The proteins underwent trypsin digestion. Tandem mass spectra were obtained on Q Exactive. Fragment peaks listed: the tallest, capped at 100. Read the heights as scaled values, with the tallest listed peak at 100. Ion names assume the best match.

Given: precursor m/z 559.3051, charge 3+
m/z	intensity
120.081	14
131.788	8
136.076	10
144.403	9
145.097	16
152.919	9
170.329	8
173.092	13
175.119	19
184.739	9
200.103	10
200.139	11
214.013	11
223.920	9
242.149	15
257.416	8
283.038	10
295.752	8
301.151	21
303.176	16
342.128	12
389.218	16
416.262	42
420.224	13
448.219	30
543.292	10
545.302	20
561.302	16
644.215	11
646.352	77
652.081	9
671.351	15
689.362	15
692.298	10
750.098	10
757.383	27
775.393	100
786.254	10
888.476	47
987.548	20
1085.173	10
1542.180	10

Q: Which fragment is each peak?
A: {"imm F": 120.081, "a2": 145.097, "b2": 173.092, "y1": 175.119, "internal AQ": 200.103, "internal IQ": 242.149, "b3": 301.151, "y2": 303.176, "internal QFI": 389.218, "y3": 416.262, "a4": 420.224, "b4": 448.219, "b5-H2O": 543.292, "y4": 545.302, "b5": 561.302, "y5": 646.352, "b6-H2O": 671.351, "b6": 689.362, "y6-H2O": 757.383, "y6": 775.393, "y7": 888.476, "y8": 987.548}

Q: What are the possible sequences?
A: TAQFIQVIETELQR (prob. 99%)